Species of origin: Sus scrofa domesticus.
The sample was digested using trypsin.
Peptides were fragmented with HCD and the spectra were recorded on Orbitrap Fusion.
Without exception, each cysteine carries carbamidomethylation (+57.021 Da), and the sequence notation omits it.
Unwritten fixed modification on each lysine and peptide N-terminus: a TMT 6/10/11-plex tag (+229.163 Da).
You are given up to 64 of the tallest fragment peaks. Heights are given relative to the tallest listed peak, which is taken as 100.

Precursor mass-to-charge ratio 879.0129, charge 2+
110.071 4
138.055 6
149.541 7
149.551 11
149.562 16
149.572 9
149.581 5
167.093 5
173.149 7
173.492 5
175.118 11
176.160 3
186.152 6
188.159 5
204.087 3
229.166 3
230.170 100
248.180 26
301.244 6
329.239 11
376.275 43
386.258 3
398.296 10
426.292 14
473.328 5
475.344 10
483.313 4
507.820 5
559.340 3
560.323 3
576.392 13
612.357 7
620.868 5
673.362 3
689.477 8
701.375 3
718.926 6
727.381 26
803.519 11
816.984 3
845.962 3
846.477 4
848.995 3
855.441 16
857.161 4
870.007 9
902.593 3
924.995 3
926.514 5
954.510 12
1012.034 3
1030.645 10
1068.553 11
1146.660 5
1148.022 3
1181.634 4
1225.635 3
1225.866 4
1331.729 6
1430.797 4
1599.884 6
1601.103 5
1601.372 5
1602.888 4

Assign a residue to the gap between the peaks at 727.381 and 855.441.
Gap 128.060: glutamine (Q), residue mass 128.059.

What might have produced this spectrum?
PVGEDQVNLTVK
Probability correct: 99%

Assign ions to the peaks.
mz,ion
376.275,y1
475.344,y2
576.392,y3
689.477,y4
803.519,y5
902.593,y6
1030.645,y7
1331.729,y10
1430.797,y11
426.292,b2
483.313,b3
612.357,b4
727.381,b5
855.441,b6
954.510,b7
1068.553,b8
1181.634,b9
398.296,a2
926.514,a7
870.007,precursor-H2O++
230.170,cleaved tag

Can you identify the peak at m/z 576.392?
The m/z 576.392 peak is y3, meaning the last 3 residues (TVK), charge 1+.

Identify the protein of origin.
Myosin-binding protein C, cardiac-type (A0A8D1JYK6), residues 941 to 952; the same sequence is also encoded elsewhere (other genes: 28).

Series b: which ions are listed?
b2, b3, b4, b5, b6, b7, b8 and b9.